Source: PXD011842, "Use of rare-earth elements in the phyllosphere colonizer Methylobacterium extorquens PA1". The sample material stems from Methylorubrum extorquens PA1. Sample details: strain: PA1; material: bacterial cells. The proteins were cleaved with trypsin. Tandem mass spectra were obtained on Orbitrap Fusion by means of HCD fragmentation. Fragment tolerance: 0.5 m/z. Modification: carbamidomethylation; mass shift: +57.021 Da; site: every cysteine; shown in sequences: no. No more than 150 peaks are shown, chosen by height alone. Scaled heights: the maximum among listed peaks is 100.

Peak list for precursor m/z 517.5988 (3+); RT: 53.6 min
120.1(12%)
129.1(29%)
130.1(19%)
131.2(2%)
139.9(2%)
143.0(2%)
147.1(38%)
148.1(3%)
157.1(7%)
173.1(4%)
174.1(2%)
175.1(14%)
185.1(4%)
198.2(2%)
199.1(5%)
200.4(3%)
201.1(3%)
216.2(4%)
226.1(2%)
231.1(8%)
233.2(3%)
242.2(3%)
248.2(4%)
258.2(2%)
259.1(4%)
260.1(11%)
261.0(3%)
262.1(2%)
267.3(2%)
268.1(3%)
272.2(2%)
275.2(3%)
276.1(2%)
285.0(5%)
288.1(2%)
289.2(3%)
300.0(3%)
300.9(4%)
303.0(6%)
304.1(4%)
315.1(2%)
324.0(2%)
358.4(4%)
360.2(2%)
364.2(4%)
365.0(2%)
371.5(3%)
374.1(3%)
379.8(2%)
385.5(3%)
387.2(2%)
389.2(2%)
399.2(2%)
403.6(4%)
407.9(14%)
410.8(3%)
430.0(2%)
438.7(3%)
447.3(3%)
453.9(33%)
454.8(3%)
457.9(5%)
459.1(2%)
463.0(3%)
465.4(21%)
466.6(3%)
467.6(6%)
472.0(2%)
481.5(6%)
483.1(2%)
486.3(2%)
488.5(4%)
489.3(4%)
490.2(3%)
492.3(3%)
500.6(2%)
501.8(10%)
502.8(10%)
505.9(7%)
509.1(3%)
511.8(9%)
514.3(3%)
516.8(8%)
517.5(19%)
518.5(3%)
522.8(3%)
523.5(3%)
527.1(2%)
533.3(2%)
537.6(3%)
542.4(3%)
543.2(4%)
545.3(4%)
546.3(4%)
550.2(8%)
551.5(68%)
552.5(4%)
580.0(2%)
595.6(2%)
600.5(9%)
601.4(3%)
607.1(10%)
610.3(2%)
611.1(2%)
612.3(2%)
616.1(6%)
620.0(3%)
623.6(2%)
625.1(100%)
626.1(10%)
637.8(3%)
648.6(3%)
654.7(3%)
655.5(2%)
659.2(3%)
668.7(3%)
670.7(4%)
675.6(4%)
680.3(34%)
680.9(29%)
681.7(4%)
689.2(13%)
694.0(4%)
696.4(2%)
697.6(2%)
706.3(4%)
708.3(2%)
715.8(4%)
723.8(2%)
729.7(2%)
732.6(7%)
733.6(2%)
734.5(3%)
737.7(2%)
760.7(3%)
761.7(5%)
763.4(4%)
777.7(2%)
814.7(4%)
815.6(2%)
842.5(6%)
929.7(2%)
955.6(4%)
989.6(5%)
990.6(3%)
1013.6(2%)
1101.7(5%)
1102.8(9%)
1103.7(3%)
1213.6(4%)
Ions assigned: 147.1 (y(1)) | 260.1 (y(2)) | 600.5 (y(5)) | 407.9 (y(7)^2) | 465.4 (y(8)^2) | 551.5 (y(10)^2) | 625.1 (y(11)^2) | 689.2 (y(12)^2) | 175.1 (b(2)) | 129.1 (y(1)-18) | 680.3 (y(12)-18^2 or y(12)-17^2) | 511.8 (precursor-18^3) | 120.1 (imm(F)) | 601.4 (y(5) M+1)
Proposed peptide: SSQFGDDVDRALLK [very high]
Modified residues: none | Molecular formula: C66H107N19O24 | Error: +0.6 ppm | Matched intensity: 40% | Bond coverage: 8 of 13 | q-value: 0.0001 | From protein: Arginine--tRNA ligase (argS, A9W7L3) | Position in protein: 311-324 | Protein's organism: Methylorubrum extorquens | Measured neutral mass: 1549.775 Da